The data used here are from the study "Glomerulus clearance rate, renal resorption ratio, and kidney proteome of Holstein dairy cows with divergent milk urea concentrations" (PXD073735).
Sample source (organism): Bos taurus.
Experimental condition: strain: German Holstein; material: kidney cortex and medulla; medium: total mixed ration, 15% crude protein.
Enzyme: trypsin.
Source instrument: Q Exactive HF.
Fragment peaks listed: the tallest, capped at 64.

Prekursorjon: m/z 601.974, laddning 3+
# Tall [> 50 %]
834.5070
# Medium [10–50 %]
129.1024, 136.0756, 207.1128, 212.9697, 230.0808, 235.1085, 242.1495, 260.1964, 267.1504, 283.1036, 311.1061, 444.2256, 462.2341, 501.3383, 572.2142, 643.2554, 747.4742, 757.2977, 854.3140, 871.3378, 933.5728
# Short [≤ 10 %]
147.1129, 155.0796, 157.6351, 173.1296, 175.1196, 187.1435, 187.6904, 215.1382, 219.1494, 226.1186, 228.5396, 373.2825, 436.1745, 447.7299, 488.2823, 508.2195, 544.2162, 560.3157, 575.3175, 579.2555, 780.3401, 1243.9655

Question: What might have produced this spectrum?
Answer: YM(ox)GGFANNVSFVGALLK
Chance of being right: 99%

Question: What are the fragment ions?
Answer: 129.1024 = y1-H2O, 136.0756 = Y immonium, 147.1129 = y1, 187.1435 = y3 2+, 207.1128 = internal-SF-CO, 235.1085 = internal-SF, 242.1495 = internal-GAL, 260.1964 = y2, 311.1061 = b2, 373.2825 = y3, 501.3383 = y5, 508.2195 = b5-CH4SO, 572.2142 = b5, 579.2555 = b6-CH4SO, 643.2554 = b6, 747.4742 = y7, 757.2977 = b7, 834.5070 = y8, 854.3140 = b8-NH3, 871.3378 = b8, 933.5728 = y9

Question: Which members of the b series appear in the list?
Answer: b2, b5, b6, b7 and b8.

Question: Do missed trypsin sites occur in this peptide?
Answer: There are none.

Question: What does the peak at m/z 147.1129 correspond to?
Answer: The peak at m/z 147.1129 is assigned to y1, which represents the last residue (K), charge 1+.

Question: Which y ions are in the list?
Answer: y1, y2, y3, y5, y7, y8 and y9.